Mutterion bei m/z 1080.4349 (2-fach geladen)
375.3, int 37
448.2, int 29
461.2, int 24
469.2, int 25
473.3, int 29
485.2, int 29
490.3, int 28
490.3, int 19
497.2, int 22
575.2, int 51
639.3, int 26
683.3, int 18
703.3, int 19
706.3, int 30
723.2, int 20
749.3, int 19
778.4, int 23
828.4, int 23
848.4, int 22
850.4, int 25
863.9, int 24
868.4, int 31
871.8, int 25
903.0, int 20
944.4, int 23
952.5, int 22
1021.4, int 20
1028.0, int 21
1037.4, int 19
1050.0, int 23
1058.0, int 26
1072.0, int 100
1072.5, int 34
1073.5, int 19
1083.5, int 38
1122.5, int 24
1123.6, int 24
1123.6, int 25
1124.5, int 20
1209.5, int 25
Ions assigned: -
Best hit: no reliable match

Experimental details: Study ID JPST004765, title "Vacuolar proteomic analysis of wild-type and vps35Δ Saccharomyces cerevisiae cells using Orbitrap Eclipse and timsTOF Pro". Species sampled: Saccharomyces cerevisiae. Recorded for this sample: strain: BY4741; material: isolated vacuoles; genotype: vps35 deletion; time: stationary phase. Cleaved with trypsin. Fragment tolerance: 0.5 m/z.